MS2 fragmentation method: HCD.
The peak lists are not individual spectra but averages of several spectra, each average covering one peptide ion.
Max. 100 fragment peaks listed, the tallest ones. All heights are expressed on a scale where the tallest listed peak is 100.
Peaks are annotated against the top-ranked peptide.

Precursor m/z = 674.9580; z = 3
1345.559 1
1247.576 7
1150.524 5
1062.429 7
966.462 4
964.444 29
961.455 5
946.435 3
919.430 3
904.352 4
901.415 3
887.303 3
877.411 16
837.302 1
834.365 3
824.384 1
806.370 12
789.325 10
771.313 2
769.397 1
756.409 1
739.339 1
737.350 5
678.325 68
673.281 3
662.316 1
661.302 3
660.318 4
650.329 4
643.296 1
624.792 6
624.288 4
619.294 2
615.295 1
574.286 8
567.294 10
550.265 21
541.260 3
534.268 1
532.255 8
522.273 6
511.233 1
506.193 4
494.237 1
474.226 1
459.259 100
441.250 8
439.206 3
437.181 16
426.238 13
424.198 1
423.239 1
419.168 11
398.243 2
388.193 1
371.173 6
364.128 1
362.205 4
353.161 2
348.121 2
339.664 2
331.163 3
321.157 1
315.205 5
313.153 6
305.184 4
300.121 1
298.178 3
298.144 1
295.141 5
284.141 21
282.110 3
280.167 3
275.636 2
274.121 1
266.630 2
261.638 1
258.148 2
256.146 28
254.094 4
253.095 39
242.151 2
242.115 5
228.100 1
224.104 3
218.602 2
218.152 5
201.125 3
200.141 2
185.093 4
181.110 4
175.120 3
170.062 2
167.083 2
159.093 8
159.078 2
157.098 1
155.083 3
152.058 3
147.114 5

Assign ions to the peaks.
y1 +K at 147.114 | y2 +A at 218.152 | y3 +S at 305.184 | y4 +G at 362.205 | y5 +P at 459.259 | y6 +D at 574.286 | y7 +Y at 737.350 | y8 +S(ph) at 904.352 | y10 +SA at 1062.429 | y12 +PW at 1345.559 | y12²⁺ at 673.281 | b2 +HD at 253.095 | b4 +PS at 437.181 | b5 +L at 550.265 | b5²⁺ at 275.636 | b6 +Q at 678.325 | b6²⁺ at 339.664 | b7²⁺ +P at 388.193 | b8 +W at 961.455 | y2-H2O at 200.141 | y2-NH3 at 201.125 | y5-H2O at 441.250 | y8-H3PO4 at 806.370 | y9-H3PO4 at 877.411 | y9-H3PO4²⁺ at 439.206 | y10-H3PO4 at 964.444 | y11-H3PO4 at 1150.524 | y12-H3PO4 at 1247.576 | y12-H3PO4²⁺ at 624.288 | b4-H2O at 419.168 | b5-H2O at 532.255 | b5-H2O²⁺ at 266.630 | b6-H2O at 660.318 | b6-NH3 at 661.302 | a5 at 522.273 | a6 at 650.329 | int. PG at 155.083 | int. PS-CO at 157.098 | int. SA at 159.078 | int. PS-H2O at 167.083 | int. PS at 185.093 | int. PGS-H2O at 224.104 | int. PGS at 242.115 | int. LQ at 242.151 | int. PW-CO at 256.146 | int. WS at 274.121 | int. PSL-H2O at 280.167 | int. DPS-H2O at 282.110 | int. PW at 284.141 | int. PSL at 298.178 | int. DPS at 300.121 | int. PGSA at 313.153 | int. PWS-H2O at 353.161 | int. PWS at 371.173 | int. PSLQ at 426.238 | W immonium at 159.093 | b2 iso1 at 254.094 | b6-NH3 iso1 at 662.316

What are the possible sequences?
HDPSLQPWSAS(ph)YDPGSAK (confident)

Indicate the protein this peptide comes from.
Carbonic anhydrase 3 (Ca3, P16015), residues 40 to 57.

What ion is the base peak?
What appears at m/z 459.259 is y5, namely the last 5 residues (PGSAK), charge 1+.